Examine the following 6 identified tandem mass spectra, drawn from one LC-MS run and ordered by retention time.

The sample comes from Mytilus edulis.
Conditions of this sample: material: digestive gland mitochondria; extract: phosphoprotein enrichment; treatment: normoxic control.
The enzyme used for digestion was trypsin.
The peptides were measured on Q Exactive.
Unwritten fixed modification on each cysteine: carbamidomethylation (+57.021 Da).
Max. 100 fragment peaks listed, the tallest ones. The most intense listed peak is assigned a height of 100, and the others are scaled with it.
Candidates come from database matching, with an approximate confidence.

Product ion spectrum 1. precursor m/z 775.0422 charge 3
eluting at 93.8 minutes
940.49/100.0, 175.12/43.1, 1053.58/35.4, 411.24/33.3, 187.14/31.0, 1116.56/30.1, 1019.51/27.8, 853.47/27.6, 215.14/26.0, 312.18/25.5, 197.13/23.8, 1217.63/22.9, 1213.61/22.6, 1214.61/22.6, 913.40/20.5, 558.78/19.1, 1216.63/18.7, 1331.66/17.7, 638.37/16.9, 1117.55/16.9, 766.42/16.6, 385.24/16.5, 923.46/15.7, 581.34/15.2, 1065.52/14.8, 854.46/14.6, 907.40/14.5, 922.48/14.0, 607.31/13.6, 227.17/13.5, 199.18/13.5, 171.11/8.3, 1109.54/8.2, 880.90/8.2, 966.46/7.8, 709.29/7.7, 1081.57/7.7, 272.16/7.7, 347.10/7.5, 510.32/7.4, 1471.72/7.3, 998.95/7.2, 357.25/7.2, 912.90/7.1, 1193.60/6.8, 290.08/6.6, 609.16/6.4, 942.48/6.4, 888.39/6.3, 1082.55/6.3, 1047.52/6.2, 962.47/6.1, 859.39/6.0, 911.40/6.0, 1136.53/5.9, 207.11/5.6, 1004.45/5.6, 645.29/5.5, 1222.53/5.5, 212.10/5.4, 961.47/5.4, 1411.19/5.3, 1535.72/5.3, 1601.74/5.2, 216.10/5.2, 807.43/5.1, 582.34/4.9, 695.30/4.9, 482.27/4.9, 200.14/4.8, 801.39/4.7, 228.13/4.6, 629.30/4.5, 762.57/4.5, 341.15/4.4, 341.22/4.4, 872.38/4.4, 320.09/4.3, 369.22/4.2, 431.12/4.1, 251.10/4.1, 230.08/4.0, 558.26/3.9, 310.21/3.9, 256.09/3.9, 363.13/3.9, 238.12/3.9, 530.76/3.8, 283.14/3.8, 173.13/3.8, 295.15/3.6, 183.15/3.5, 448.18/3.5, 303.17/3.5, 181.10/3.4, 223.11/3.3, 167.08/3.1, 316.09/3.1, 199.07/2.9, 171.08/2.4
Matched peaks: [(175.12, "y1+ +R"), (312.18, "y2+ +H"), (411.24, "y3+ +V"), (510.32, "y4+ +V"), (638.37, "y5+ +Q"), (766.42, "y6+ +Q"), (853.47, "y7+ +S"), (940.49, "y8+ +S"), (1053.58, "y9+ +L"), (1216.63, "y10+ +Y"), (1331.66, "y11+ +D"), (1535.72, "y13+ +GM[Oxidation]"), (912.90, "y15++ +CE"), (215.14, "b2+ +IT"), (385.24, "b4+ +LG"), (295.15, "y2-NH3+"), (922.48, "y8-H2O+"), (923.46, "y8-NH3+"), (1471.72, "y13-CH4SO+"), (880.90, "y15-CH4SO++"), (197.13, "b2-H2O+"), (310.21, "b3-H2O+"), (187.14, "a2+"), (357.25, "a4+"), (171.11, "internal LG"), (200.14, "internal QV-CO"), (216.10, "internal SQ"), (228.13, "internal QV"), (272.16, "internal TLG"), (290.08, "internal CE"), (320.09, "internal GM[Oxidation]D"), (347.10, "internal CEG"), (913.40, "y15++ M+1"), (1217.63, "y10+ M+1")]
What it could be:
#1 ITLGICEGM[Oxidation]DYLSSQQVVHR at M+1 [0.99]
Calculated monoisotopic mass: 2321.1144 Da | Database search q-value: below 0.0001 | Stretches of unproven order: I1-T2, L3-G4, C6-E7, G8-M9

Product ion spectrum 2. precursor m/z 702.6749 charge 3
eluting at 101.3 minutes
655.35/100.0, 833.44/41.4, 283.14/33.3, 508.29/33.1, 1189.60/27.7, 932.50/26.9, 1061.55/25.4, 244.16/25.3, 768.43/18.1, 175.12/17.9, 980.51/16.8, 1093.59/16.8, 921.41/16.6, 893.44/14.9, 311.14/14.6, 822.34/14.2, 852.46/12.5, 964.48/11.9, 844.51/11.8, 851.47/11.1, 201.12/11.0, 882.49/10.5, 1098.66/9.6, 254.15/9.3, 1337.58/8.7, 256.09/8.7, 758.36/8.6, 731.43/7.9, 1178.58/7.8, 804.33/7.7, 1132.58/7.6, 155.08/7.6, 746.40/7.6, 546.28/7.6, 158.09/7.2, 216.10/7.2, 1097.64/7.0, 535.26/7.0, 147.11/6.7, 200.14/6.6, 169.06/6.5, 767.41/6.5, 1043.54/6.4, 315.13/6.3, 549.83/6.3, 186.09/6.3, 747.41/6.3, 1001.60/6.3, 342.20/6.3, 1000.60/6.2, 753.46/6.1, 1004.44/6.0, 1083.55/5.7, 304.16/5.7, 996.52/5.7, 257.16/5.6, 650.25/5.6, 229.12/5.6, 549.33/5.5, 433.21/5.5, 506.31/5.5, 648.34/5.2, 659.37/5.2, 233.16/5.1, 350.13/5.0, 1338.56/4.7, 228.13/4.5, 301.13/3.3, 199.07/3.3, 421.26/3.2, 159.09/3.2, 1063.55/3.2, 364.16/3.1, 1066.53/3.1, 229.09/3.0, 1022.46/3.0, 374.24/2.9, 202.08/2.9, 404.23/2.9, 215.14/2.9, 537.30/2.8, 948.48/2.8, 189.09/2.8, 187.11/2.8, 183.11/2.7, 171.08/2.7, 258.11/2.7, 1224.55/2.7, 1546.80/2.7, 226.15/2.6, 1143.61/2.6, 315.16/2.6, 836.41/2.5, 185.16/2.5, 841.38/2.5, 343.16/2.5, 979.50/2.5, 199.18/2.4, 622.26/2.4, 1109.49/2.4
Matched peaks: [(175.12, "y1+ +R"), (421.26, "y3+ +FV"), (508.29, "y4+ +S"), (655.35, "y5+ +F"), (768.43, "y6+ +I"), (882.49, "y7+ +N"), (996.52, "y8+ +N"), (1083.55, "y9+ +S"), (350.13, "b3+ +YGE"), (650.25, "b5+ +YH"), (822.34, "b7+ +TA"), (921.41, "b8+ +V"), (1022.46, "b9+ +T"), (1109.49, "b10+ +S"), (1337.58, "b12+ +NN"), (158.09, "y1-NH3+"), (257.16, "y2-NH3+"), (404.23, "y3-NH3+"), (979.50, "y8-NH3+"), (1066.53, "y9-NH3+"), (804.33, "b7-H2O+"), (1004.44, "b9-H2O+"), (622.26, "a5+"), (980.51, "y8-NH3+ M+1")]
What it could be:
#1 YGEYHTAVTSNNIFSFVR at M+1 [0.99]
Calculated monoisotopic mass: 2104.0014 Da | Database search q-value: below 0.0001 | Protein's organism: Mytilus edulis | Stretches of unproven order: Y1-E3, Y4-H5, T6-A7, F16-V17

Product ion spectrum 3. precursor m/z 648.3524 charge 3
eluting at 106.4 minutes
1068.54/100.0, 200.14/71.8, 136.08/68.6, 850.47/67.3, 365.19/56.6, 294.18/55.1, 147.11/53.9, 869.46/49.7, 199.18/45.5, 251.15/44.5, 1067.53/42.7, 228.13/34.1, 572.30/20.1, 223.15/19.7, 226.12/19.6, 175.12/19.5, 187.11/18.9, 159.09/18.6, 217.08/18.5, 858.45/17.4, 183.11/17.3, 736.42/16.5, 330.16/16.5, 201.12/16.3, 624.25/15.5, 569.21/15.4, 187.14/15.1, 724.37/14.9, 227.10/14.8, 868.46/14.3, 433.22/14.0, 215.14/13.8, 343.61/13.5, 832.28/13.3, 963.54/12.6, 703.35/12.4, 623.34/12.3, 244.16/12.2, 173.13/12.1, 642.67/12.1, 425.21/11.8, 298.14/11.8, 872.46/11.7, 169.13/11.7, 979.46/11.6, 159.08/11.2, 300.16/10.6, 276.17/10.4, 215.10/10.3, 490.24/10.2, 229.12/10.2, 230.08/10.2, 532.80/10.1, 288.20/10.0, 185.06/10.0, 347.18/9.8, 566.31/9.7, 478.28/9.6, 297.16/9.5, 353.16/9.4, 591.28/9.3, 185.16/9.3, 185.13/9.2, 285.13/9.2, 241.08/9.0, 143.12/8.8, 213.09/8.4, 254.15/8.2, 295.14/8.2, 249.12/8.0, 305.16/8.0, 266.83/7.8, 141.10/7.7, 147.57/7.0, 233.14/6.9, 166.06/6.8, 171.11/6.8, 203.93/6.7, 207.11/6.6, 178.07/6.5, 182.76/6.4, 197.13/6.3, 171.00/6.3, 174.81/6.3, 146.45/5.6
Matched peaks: [(147.11, "y1+ +K"), (294.18, "y2+ +F"), (623.34, "y5+ +SEI"), (736.42, "y6+ +L"), (850.47, "y7+ +N"), (963.54, "y8+ +L"), (572.30, "y14+++"), (228.13, "b2+ +NI"), (365.19, "b3+ +H"), (478.28, "b4+ +L"), (979.46, "b8+"), (490.24, "b8++"), (276.17, "y2-H2O+"), (724.37, "y12-NH3++"), (347.18, "b3-H2O+"), (200.14, "a2+"), (330.16, "internal LSE")]
What it could be:
#1 NIHLEEDKLNLSEIFK at M+1 [0.99]
Calculated monoisotopic mass: 1941.0207 Da | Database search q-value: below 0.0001 | Protein's organism: Mytilus edulis | Stretches of unproven order: N1-I2, E5-K8, S12-I14

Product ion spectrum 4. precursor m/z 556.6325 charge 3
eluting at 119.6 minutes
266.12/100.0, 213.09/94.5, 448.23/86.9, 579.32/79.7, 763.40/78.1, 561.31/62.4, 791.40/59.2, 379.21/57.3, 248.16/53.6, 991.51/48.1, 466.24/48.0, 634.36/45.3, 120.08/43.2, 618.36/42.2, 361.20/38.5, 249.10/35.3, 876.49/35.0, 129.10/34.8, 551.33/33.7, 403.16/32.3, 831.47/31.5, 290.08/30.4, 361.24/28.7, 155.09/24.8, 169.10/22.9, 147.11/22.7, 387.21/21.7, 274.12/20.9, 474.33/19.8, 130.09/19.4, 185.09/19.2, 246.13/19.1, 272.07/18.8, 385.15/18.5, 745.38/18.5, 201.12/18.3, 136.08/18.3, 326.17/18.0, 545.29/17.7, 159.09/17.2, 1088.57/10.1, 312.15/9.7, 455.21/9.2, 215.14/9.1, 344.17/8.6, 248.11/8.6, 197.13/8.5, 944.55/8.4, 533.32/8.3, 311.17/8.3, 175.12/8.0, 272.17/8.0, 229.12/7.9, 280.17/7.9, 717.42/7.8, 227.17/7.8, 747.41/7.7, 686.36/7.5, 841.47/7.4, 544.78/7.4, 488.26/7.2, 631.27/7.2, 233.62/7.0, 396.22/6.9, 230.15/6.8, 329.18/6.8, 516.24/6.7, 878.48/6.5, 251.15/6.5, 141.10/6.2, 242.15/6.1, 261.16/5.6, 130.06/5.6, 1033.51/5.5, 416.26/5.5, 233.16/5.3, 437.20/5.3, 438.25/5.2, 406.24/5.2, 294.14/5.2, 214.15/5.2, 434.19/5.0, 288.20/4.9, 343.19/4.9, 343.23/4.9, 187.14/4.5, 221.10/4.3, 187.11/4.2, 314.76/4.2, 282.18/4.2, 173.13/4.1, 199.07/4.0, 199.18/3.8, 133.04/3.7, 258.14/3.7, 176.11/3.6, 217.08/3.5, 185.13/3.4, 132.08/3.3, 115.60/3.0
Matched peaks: [(147.11, "y1+ +K"), (248.16, "y2+ +T"), (361.24, "y3+ +L"), (474.33, "y4+ +L"), (634.36, "y5+ +C"), (763.40, "y6+ +E"), (876.49, "y7+ +I"), (991.51, "y8+ +D"), (544.78, "y9++ +P"), (266.12, "b2+ +HQ"), (379.21, "b3+ +I"), (466.24, "b4+ +S"), (233.62, "b4++"), (579.32, "b5+ +L"), (791.40, "b7+ +PD"), (129.10, "y1-H2O+"), (130.09, "y1-NH3+"), (230.15, "y2-H2O+"), (343.23, "y3-H2O+"), (745.38, "y6-H2O+"), (248.11, "b2-H2O+"), (249.10, "b2-NH3+"), (361.20, "b3-H2O+"), (448.23, "b4-H2O+"), (561.31, "b5-H2O+"), (551.33, "a5+"), (173.13, "internal IS-CO"), (185.09, "internal PD-CO"), (187.14, "internal LT-CO"), (197.13, "internal LT-H2O"), (199.18, "internal LL-CO"), (201.12, "internal IS"), (213.09, "internal PD"), (214.15, "internal QI-CO"), (215.14, "internal LT"), (227.17, "internal LL"), (229.12, "internal DI"), (242.15, "internal QI"), (246.13, "internal CL-CO"), (272.07, "internal EC-H2O"), (274.12, "internal CL"), (290.08, "internal EC"), (311.17, "internal QIS-H2O"), (326.17, "internal LPD"), (329.18, "internal QIS"), (385.15, "internal IEC-H2O"), (387.21, "internal CLL"), (403.16, "internal IEC"), (455.21, "internal PDIE"), (488.26, "internal CLLT"), (133.04, "Imm-C(cam)"), (545.29, "y9++ M+1")]
What it could be:
#1 HQISLPDIECLLTK at M+1 [0.99]
Calculated monoisotopic mass: 1665.8760 Da | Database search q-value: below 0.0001 | Protein's organism: Mytilus edulis | Stretches of unproven order: H1-Q2

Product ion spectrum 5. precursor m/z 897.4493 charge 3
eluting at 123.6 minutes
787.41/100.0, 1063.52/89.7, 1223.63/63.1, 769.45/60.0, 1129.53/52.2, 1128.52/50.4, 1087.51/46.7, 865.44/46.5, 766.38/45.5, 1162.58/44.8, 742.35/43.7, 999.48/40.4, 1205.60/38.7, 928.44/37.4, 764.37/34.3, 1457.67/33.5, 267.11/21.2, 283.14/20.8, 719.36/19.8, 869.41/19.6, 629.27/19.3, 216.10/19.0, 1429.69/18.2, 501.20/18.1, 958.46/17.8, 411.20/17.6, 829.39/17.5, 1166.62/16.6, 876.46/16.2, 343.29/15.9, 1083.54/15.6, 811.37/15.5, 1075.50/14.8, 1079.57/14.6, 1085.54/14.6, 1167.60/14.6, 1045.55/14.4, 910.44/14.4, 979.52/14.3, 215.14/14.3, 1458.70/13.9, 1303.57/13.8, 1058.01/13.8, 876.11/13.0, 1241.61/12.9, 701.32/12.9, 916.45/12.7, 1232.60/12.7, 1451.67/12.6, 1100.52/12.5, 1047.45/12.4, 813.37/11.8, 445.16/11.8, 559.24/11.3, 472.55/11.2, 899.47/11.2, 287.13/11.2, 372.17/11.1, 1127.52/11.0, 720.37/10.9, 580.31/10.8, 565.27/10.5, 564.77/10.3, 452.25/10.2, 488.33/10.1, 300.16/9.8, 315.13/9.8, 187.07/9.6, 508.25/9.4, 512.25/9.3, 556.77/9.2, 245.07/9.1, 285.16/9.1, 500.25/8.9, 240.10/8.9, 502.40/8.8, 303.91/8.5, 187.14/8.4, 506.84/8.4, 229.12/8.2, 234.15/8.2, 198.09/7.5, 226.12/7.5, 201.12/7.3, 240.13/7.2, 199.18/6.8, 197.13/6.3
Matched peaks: [(787.41, "y7+"), (916.45, "y8+ +E"), (1063.52, "y9+ +F"), (1162.58, "y10+ +V"), (372.17, "b3+ +AYH"), (501.20, "b4+ +E"), (629.27, "b5+ +Q"), (742.35, "b6+ +L"), (829.39, "b7+ +S"), (928.44, "b8+ +V"), (999.48, "b9+ +A"), (500.25, "b9++"), (1128.52, "b10+ +E"), (564.77, "b10++"), (1241.61, "b11+ +I"), (764.37, "b14++ +TNA"), (811.37, "b7-H2O+"), (910.44, "b8-H2O+"), (1223.63, "b11-H2O+"), (283.14, "internal PAN"), (285.16, "internal NAV"), (287.13, "internal TNA"), (411.20, "internal PANQ"), (508.25, "internal HEQL"), (565.27, "b10++ M+1"), (1129.53, "b10+ M+1")]
What it could be:
#1 AYHEQLSVAEITNAVFEPANQMVK at M+1 [0.99]
Calculated monoisotopic mass: 2688.3218 Da | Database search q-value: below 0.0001 | Stretches of unproven order: A1-H3, T12-A14, P18-K24

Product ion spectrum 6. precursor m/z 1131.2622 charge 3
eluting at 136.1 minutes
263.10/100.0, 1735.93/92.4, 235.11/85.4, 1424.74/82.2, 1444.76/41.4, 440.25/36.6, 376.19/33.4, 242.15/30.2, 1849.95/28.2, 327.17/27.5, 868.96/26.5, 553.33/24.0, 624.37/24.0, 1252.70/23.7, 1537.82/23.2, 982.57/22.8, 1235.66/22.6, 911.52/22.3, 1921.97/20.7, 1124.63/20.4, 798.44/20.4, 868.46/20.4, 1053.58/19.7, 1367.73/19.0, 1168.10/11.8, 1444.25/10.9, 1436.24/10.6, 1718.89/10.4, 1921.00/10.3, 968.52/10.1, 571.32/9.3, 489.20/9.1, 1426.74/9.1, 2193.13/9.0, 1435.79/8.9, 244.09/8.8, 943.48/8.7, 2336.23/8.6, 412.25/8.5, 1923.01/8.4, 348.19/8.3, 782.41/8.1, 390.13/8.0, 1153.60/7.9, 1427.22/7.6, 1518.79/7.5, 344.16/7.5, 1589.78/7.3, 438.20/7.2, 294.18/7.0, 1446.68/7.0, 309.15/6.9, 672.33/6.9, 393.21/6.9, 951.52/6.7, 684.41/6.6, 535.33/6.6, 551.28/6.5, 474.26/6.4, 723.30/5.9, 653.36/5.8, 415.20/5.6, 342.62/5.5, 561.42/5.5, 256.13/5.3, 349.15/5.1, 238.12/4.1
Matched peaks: [(571.32, "y5+"), (684.41, "y6+ +L"), (798.44, "y7+ +N"), (911.52, "y8+ +L"), (982.57, "y9+ +A"), (1124.63, "y11+ +AA"), (1252.70, "y12+ +Q"), (1367.73, "y13+ +D"), (1424.74, "y14+ +G"), (1537.82, "y15+ +I"), (1735.93, "y17+ +PT"), (868.46, "y17++"), (1849.95, "y18+ +N"), (1921.00, "y19+ +A"), (2193.13, "y22+ +SNA"), (1168.10, "y24++ +AA"), (1444.25, "y30++"), (263.10, "b2+ +DF"), (376.19, "b3+ +I"), (672.33, "b6+ +QPA"), (943.48, "b9+ +SAL"), (1235.66, "y12-NH3+"), (1718.89, "y17-NH3+"), (235.11, "a2+"), (348.19, "a3+"), (242.15, "internal IQ"), (244.09, "internal DQ"), (327.17, "internal PASA"), (344.16, "internal AASN"), (412.25, "internal ALNL"), (440.25, "internal PASAL"), (553.33, "internal PASALI"), (868.96, "y17++ M+1"), (1444.76, "y30++ M+1")]
What it could be:
#1 DFIQPASALIAASNAANPTIGDQAAALNLSHTVK at M+1 [0.98]
Calculated monoisotopic mass: 3389.7579 Da | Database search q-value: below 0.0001 | Protein's organism: Mytilus edulis | Stretches of unproven order: D1-F2, P5-A6, S7-L9, S13-A15, P18-T19, S30-K34